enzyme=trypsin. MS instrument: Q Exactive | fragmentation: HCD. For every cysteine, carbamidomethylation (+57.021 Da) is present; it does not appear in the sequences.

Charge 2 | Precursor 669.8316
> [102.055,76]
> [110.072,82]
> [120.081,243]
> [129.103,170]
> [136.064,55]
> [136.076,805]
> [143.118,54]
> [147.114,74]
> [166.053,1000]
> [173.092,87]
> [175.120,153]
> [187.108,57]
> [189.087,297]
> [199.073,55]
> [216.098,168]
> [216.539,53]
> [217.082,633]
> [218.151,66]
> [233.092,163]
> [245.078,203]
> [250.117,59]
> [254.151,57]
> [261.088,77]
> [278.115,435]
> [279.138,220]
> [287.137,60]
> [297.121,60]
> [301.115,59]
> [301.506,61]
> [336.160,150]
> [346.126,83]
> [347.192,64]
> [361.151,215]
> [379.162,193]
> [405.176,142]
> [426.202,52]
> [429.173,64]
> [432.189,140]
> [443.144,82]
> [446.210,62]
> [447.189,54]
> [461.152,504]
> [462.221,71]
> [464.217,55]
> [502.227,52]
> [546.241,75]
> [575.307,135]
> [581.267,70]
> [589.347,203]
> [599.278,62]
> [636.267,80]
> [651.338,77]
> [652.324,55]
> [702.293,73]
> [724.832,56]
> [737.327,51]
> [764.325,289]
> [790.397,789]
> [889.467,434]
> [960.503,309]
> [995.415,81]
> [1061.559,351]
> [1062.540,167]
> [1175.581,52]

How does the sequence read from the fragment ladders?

Precursor record: m/z 669.8316 | charge 2+ | neutral mass 1337.649 Da.

y ions: C-terminus first, starting mass water plus a proton (19.018):
y1 147.114: +128.096 = K
y2 218.151: +71.037 = A
y3 347.192: +129.041 = E
y4 462.221: +115.029 = D
y5 575.307: +113.086 = L/I
y7 790.397: +215.090 = perhaps N + T, or Q + S (order unknown)
y8 889.467: +99.070 = V
y9 960.503: +71.036 = A
y10 1061.559: +101.056 = T
Last y ion to whole peptide (MH+): 277.10 = perhaps N + Y (order unknown)

Starting from a proton (1.007), the b series reads from the N-terminus:
b2 278.115: +277.108 = perhaps N + Y (order unknown)
b3 379.162: +101.047 = T

From these steps alone: <gap 277.108>TAV<gap 215.090>LDEAK. Any L could be I.

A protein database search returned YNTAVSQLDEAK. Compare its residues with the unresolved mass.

- YN: calculated 277.106, observed 277.108
- SQ: calculated 215.091, observed 215.090
The peptide's calculated mass is 1337.646 Da.

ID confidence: 99%
Assignments:
147.114 y1
218.151 y2
347.192 y3
462.221 y4
575.307 y5
790.397 y7
889.467 y8
960.503 y9
1061.559 y10
278.115 b2
379.162 b3
129.103 y1-H2O
261.088 b2-NH3
361.151 b3-H2O
432.189 b4-H2O
250.117 a2
287.137 internal-NTA
102.055 imm E
136.076 imm Y